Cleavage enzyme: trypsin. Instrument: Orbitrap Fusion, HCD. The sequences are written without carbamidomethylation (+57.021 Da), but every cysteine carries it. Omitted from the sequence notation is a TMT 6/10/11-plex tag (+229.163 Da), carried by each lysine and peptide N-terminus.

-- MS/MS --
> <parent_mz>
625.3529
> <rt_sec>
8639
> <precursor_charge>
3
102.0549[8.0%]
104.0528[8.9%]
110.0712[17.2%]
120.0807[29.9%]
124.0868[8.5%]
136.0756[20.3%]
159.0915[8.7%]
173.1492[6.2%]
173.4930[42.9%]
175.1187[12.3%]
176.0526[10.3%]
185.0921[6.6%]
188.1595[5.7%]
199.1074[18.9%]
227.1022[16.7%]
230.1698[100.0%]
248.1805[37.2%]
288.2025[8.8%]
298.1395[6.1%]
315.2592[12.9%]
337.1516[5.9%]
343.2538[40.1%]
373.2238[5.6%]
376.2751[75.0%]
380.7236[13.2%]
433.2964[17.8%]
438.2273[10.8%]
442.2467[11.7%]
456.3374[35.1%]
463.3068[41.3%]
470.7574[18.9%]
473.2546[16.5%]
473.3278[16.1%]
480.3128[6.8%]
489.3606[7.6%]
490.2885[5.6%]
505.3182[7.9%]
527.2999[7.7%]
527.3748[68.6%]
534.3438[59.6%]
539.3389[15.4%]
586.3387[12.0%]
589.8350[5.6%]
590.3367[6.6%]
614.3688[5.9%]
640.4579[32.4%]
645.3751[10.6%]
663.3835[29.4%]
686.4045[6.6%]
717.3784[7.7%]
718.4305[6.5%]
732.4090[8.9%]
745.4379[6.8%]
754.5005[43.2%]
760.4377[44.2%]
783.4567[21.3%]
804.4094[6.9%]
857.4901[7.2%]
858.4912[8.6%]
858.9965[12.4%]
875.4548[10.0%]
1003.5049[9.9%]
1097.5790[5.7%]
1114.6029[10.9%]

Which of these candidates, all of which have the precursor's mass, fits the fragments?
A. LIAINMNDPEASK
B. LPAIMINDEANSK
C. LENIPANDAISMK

LIAINMNDPEASK, choice A.

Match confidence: 0.99
Fragment assignments: {"376.28": "y1", "463.31": "y2", "534.34": "y3", "663.38": "y4", "760.44": "y5", "380.72": "y5(2+)", "343.25": "b1", "456.34": "b2", "527.37": "b3", "640.46": "b4", "754.50": "b5", "1114.60": "b8", "645.38": "y4-H2O", "1097.58": "b8-NH3", "315.26": "a1", "199.11": "internal PE-CO", "227.10": "internal PE", "298.14": "internal PEA", "102.05": "imm(E)", "104.05": "imm(M)", "230.17": "cleaved tag"}